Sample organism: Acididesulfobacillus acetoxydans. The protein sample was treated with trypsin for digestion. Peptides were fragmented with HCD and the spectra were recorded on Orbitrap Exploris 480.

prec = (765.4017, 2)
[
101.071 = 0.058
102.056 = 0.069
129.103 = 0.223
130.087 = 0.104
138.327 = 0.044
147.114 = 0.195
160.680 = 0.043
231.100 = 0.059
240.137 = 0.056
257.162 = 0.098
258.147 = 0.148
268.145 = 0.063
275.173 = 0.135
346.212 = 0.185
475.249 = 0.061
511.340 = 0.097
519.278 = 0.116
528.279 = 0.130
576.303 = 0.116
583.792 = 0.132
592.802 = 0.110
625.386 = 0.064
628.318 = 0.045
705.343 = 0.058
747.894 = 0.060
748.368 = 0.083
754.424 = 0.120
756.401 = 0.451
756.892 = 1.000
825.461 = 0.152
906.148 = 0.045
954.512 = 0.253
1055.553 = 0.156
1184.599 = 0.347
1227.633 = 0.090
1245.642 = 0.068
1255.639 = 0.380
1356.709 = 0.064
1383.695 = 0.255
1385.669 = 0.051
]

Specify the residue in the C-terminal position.
K = lysine.

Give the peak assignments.
147.114 [y1], 275.173 [y2], 346.212 [y3], 475.249 [y4], 576.303 [y5], 705.343 [y6], 1245.642 [y11], 511.340 [b4], 625.386 [b5], 754.424 [b6], 825.461 [b7], 954.512 [b8], 1055.553 [b9], 528.279 [b9^2], 1184.599 [b10], 592.802 [b10^2], 1255.639 [b11], 628.318 [b11^2], 1383.695 [b12], 129.103 [y1-H2O], 130.087 [y1-NH3], 257.162 [y2-H2O], 258.147 [y2-NH3], 1227.633 [y11-H2O], 268.145 [b2-NH3], 519.278 [b9-H2O^2], 583.792 [b10-H2O^2], 101.071 [a1], 756.401 [prec-H2O^2], 756.892 [prec-NH3^2], 231.100 [int. ET], 102.056 [imm(E)]

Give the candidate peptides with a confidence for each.
QRIINEAETEAQK (firm, 99%)